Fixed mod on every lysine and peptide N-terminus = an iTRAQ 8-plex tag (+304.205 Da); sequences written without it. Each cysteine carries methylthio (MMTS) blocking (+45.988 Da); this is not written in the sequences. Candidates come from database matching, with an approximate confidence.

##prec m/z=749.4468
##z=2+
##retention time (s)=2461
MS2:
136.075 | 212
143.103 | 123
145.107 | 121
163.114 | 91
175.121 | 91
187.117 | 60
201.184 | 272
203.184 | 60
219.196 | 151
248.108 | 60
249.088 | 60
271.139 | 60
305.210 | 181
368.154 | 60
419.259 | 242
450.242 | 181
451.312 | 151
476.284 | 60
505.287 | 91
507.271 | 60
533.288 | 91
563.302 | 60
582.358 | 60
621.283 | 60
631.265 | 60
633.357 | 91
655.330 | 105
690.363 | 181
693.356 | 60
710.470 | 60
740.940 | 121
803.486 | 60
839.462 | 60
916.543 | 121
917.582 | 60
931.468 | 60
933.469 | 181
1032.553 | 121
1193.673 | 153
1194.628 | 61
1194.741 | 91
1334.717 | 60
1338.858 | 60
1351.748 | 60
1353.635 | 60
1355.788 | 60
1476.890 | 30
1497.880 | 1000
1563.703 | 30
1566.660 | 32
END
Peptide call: NGVDLLMK
Reliability: secure
Could also be: none close
Elemental formula: C52[13C]14H116N16[15N]2O18S
Monoisotopic mass: 1496.8846 Da
Explained intensity: 20%
Backbone bonds with an ion: 5 of 7
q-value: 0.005
Measured neutral mass: 1496.879 Da
Fragment annotation: b1 419.26, intact tag 305.21, b4 690.36, y1 451.31, prec-NH3^2 740.94, b6 916.54, b2 476.28, y2 582.36

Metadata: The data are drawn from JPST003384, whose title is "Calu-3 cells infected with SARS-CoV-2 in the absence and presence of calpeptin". Organism(s): Homo sapiens. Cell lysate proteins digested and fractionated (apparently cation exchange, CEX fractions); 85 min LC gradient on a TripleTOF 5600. Experimental condition: strain: Calu-3; material: cells. Digestion: trypsin. Mass spectrometer: TripleTOF 5600.